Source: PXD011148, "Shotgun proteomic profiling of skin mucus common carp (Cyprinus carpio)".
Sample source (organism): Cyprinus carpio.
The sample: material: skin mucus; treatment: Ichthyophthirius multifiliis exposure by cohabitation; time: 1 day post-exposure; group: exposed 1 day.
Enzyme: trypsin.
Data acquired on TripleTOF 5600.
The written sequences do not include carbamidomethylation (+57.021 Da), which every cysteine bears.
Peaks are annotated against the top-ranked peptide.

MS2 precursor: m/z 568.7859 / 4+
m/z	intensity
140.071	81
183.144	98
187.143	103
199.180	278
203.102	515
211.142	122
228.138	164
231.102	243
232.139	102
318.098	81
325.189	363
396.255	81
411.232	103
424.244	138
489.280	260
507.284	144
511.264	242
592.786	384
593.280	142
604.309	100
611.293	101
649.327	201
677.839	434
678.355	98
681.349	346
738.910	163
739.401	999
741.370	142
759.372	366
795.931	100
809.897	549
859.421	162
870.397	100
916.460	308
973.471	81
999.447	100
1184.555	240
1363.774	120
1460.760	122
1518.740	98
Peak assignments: 232.14 (y2 +GR) | 489.28 (y4 +KE) | 604.31 (y5 +D) | 741.37 (y6 +H) | 870.40 (y7 +E) | 999.45 (y8 +E) | 1184.56 (y10 +GK) | 592.79 (y10 2+) | 649.33 (y11 2+ +I) | 677.84 (y12 2+ +G) | 759.37 (y13 2+ +Y) | 809.90 (y14 2+ +T) | 859.42 (y15 2+ +V) | 916.46 (y16 2+ +N) | 611.29 (y16 3+) | 681.35 (y18 3+ +PL) | 511.26 (y18 4+) | 203.10 (a2) | 211.14 (internal-PL) | 325.19 (internal-PLN)
Peptide matches: {"TEPLNVTYGIGKEEHDKEGR": 0.99}
Formula: C97H154N28O35 | Calculated monoisotopic mass: 2271.1131 Da | Share of listed intensity explained: 60% | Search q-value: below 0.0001 | Measured neutral mass: 2271.114 Da | Order not fixed by the main ion series: T1-E2, P3-L4, G11-K12, K17-E18, G19-R20